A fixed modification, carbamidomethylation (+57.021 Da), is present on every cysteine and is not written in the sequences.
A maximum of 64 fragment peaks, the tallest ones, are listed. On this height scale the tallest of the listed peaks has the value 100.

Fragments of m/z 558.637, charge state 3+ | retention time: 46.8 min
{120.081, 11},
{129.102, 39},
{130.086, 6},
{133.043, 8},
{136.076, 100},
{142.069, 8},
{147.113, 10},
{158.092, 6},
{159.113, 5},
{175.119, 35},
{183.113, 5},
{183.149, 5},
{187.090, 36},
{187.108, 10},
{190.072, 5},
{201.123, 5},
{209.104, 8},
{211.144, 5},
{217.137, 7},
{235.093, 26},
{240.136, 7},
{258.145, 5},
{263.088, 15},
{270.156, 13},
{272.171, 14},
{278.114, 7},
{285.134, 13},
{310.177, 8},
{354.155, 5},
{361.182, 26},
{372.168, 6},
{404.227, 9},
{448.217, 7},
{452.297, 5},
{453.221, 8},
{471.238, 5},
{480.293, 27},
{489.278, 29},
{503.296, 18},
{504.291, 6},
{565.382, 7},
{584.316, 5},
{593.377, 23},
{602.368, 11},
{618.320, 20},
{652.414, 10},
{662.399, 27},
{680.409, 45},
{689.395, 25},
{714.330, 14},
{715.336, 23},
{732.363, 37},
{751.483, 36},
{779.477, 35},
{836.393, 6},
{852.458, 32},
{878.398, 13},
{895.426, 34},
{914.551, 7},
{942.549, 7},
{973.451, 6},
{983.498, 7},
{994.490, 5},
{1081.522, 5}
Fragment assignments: imm Y 136.076; b6 680.409; y6 732.363; a7 751.483; y1 175.119; b7 779.477; y7 895.426; y4 489.278; b6-H2O 662.399; b4 480.293; y3 361.182; y6-NH3 715.336; b5 593.377; y5 618.320; y7-NH3 878.398; b2 270.156; int. SV 187.108; a6 652.414; a5 565.382; y7++ 448.217; b8 942.549; a8 914.551; int. EK-H2O 240.136; int. YN 278.114; y1-NH3 158.092; int. PL 211.144; y9 1081.522; int. LS 201.123; int. LS-H2O 183.113; int. PL-CO 183.149; int. SV-CO 159.113; a4 452.297; b10-H2O++ 584.316; y8 994.490; int. EK 258.145
Peptide call: [+42.0106]-ARPLLSVYNEKGER (99%)
PTMs: acetylation on the N-terminus; Chemical formula: C73H120N22O23; Calculated monoisotopic mass: 1672.8897 Da; Matched intensity: 63%; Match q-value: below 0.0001; Protein: Large ribosomal subunit protein uL4 C-terminal domain-containing protein (DPMN_106586, A0A9D4QJX5); Species: Dreissena polymorpha; Residues the ladder does not order: A1-R2, P3-L4, G12-E13

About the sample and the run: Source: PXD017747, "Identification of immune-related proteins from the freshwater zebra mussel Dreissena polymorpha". Sample species: Dreissena polymorpha. Protein digestion was performed with trypsin. The instrument was Q Exactive HF.